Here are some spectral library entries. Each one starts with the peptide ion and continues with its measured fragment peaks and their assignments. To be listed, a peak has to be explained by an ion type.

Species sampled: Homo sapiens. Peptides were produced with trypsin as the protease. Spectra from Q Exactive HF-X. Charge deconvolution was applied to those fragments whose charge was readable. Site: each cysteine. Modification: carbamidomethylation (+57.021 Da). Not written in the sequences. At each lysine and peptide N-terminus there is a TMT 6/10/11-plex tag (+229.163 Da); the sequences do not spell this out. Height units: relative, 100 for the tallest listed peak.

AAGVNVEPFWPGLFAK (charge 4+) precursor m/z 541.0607
102.055; 9 (imm. E)
120.081; 54 (imm. F)
155.082; 17 (internal PG)
159.092; 47 (imm. W)
217.134; 33 (internal PF-CO)
230.170; 18 (tag ion)
245.129; 34 (internal PF)
268.166; 11 (internal PGL)
301.207; 7 (b1)
306.160; 4 (internal FW-CO)
334.155; 4 (internal FW)
341.160; 9 (internal WPG)
372.244; 9 (b2)
376.276; 49 (y1)
429.266; 57 (b3)
431.208; 10 (internal PFW)
447.313; 65 (y2)
500.340; 11 (a4)
528.335; 46 (b4)
585.282; 3 (internal PFWPG)
594.382; 46 (y3)
614.383; 8 (a5)
642.378; 100 (b5)
707.466; 7 (y4)
713.451; 5 (a6)
741.446; 22 (b6)
764.487; 13 (y5)
853.464; 3 (b7-NH3)
861.541; 43 (y6)
870.489; 25 (b7)
1047.619; 4 (y7)
1114.609; 7 (b9)
Certainty: high, 99%

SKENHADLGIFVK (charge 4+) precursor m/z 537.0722
102.055; 5 (imm. E)
110.071; 31 (imm. H)
120.081; 29 (imm. F)
230.170; 36 (tag ion)
376.276; 52 (y1)
475.344; 22 (y2)
622.413; 21 (y3)
803.502; 6 (b3)
917.546; 36 (b4)
1026.610; 25 (a5)
1054.604; 26 (b5)
1125.641; 10 (b6)
1223.642; 4 (b7-NH3)
1240.669; 100 (b7)
1410.776; 30 (b9)
Certainty: high, 99%

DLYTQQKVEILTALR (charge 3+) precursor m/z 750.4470
136.076; 10 (imm. Y)
175.119; 18 (y1)
230.170; 35 (tag ion)
345.197; 12 (b1)
458.282; 8 (b2)
621.344; 7 (b3)
1335.769; 10 (b7)
1434.834; 5 (b8)
1563.880; 15 (b9)
1628.991; 6 (y12)
1676.966; 8 (b10)
1790.047; 9 (b11)
1873.086; 4 (b12-H2O)
1905.138; 7 (y14)
2249.327; 100 (precursor)
Certainty: high, 99%